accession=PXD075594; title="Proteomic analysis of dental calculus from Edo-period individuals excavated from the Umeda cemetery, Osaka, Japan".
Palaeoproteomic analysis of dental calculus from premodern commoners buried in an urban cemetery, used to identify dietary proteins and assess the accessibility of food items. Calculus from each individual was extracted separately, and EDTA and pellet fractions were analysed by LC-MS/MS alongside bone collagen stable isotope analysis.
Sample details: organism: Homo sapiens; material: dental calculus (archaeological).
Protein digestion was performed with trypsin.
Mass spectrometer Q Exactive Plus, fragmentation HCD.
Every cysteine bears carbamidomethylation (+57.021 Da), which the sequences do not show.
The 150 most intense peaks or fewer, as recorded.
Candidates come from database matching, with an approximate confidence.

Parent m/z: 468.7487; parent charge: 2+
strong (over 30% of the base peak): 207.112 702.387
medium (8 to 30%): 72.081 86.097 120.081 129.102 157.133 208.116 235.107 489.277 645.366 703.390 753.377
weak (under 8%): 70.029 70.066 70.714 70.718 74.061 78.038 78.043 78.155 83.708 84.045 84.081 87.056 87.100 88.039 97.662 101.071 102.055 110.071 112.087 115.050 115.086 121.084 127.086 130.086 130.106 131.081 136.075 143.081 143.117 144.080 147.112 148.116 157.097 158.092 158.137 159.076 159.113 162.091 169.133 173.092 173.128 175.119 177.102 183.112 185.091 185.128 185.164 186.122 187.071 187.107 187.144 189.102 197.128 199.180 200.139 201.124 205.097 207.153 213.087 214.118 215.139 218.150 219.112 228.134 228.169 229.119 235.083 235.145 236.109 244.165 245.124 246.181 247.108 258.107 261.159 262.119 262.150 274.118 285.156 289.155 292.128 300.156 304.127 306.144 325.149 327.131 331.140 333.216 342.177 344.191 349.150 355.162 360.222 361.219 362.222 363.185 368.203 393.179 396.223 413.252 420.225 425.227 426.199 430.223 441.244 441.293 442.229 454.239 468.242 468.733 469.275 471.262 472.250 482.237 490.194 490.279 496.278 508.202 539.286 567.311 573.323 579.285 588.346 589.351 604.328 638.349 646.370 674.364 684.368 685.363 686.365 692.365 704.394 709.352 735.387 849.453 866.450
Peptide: SFGGVQVSR, confident, 99%
Modified residues: none
Elemental formula: C40H65N13O13
Precursor error: +0.4 ppm
Share of listed intensity explained: 63%
Observed mass: 935.483 Da
Peaks accounted for: imm. V 72.081 | imm. Q-NH3 84.045 | int. GG-CO 87.056 | imm. Q 101.071 | imm. R-NH3 112.087 | int. GG 115.050 | imm. F 120.081 | imm. F+i 121.084 | int. GV-CO 129.102 | int. GV-CO+i 130.106 | int. GV 157.097 | y1-NH3 158.092 | int. VS-CO 159.113 | y1 175.119 | int. FG-CO 177.102 | int. VS 187.107 | int. VQ-CO 200.139 | int. FG 205.097 | a2 207.112 | a2+i 208.116 | int. GGV 214.118 | int. VQ 228.134 | b2 235.107 | b2+i 236.109 | y2-NH3 245.124 | int. FGG 262.119 | y2 262.150 | b3-H2O 274.118 | int. GVQ 285.156 | b3 292.128 | b4-H2O 331.140 | int. GGVQ 342.177 | y3-NH3 344.191 | b4 349.150 | y3 361.219 | y3+i 362.222 | y8(2+) 425.227 | y4-H2O 471.262 | y4-NH3 472.250 | y4 489.277 | y4+i 490.279 | y5 588.346 | y5+i 589.351 | y6 645.366 | y6+i 646.370 | y7-NH3 685.363 | y7-NH3+i 686.365 | y7 702.387 | y7+i 703.390 | y7+2i 704.394 | y8 849.453